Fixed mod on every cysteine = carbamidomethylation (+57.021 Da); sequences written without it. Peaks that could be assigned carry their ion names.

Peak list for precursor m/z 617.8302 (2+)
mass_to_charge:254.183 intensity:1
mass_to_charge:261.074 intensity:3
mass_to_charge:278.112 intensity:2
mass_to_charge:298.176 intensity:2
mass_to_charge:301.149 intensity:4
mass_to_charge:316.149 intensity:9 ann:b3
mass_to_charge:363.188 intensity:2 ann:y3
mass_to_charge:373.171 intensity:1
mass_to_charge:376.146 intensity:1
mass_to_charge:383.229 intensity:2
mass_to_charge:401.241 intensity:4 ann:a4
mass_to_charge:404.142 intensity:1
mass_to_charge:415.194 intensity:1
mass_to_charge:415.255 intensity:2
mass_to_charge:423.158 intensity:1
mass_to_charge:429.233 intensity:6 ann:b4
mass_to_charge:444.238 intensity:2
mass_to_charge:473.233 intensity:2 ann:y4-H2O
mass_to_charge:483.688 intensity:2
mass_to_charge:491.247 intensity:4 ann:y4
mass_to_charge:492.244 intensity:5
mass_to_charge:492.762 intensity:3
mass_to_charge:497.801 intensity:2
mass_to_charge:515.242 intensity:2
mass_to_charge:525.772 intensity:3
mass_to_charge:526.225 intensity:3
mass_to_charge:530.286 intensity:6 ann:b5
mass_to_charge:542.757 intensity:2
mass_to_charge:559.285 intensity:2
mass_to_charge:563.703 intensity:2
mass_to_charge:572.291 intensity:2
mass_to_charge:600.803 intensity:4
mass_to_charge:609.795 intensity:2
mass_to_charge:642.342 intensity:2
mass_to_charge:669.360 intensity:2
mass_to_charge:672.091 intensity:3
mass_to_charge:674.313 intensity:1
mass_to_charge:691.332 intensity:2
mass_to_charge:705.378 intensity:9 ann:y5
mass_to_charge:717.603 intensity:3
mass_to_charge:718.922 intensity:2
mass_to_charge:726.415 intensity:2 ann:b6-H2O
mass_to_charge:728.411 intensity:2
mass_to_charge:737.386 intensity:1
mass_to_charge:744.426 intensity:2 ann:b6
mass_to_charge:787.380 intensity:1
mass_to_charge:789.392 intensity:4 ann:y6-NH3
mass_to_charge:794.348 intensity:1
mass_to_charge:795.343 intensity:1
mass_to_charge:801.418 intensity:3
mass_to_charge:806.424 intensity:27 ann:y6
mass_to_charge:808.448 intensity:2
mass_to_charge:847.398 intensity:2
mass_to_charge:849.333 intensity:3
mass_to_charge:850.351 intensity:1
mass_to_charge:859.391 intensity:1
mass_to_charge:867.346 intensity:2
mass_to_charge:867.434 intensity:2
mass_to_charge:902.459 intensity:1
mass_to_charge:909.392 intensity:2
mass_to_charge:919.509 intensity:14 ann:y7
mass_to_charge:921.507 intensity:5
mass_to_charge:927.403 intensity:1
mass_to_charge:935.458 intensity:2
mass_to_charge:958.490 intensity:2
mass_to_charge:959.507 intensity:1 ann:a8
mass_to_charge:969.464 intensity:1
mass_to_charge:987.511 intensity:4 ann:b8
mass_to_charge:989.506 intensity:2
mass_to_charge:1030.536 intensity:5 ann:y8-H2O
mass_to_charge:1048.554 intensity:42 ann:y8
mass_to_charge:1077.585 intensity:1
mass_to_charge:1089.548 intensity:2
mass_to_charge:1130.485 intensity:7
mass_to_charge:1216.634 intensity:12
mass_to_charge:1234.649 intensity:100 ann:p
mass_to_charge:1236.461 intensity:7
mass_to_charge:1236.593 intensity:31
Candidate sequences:
- SVEITK[hydroxyisobutyryl]QDTK, probability 90%
Modifications: hydroxyisobutyrylation on K6
Chemical formula: C52H91N13O21
Mass error: +0.5 ppm
Explained intensity: 58%
Bonds covered: 7 of 9
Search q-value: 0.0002
Species: Mus musculus
Neutral mass: 1233.646 Da
Residues the ladder does not order: S1-V2, T9-K10

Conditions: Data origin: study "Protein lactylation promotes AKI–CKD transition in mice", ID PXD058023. Source species: Mus musculus. Digestion: trypsin. Tandem mass spectra were obtained on timsTOF Pro. Where isotope peaks gave a fragment's charge, it was converted to its singly charged m/z.